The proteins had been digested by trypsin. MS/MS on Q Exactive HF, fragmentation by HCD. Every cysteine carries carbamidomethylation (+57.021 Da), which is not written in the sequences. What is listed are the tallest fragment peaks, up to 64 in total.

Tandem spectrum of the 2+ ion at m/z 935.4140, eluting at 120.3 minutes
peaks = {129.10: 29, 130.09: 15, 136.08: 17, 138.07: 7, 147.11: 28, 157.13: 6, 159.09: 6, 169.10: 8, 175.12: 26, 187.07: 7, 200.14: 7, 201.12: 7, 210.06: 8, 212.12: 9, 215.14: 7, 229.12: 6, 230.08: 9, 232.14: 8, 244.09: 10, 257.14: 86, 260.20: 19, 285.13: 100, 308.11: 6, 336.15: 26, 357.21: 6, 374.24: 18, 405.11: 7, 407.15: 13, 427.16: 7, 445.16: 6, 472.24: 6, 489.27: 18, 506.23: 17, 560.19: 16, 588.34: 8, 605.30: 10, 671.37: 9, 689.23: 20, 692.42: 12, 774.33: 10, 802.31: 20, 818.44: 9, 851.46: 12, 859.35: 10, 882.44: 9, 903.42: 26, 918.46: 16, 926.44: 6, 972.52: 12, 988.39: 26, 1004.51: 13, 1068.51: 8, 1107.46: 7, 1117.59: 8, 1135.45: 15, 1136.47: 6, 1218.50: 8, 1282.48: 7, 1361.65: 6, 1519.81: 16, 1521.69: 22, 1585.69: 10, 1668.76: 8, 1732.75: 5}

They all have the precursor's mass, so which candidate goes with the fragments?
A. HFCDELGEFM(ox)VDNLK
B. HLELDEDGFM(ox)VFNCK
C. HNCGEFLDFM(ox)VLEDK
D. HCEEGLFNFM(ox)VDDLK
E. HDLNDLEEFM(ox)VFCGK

A fits best.

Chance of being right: 0.99
Labelled peaks: [(129.10, "y1-H2O"), (130.09, "y1-NH3"), (147.11, "y1"), (187.07, "GE internal"), (230.08, "DN internal"), (257.14, "a2"), (260.20, "y2"), (285.13, "b2"), (308.11, "FC internal"), (357.21, "y3-NH3"), (374.24, "y3"), (405.11, "CDE internal"), (427.16, "b3-H2O"), (445.16, "b3"), (472.24, "y4-NH3"), (489.27, "y4"), (560.19, "b4"), (588.34, "y5"), (671.37, "y6-CH4SO"), (689.23, "b5"), (802.31, "b6"), (818.44, "y7-CH4SO"), (859.35, "b7"), (882.44, "y7"), (903.42, "prec-CH4SO++"), (988.39, "b8"), (1068.51, "y9"), (1107.46, "a9"), (1117.59, "y10-CH4SO"), (1135.45, "b9"), (1282.48, "b10"), (1361.65, "y12-CH4SO"), (1521.69, "y13-CH4SO"), (1585.69, "y13"), (1668.76, "y14-CH4SO"), (1732.75, "y14")]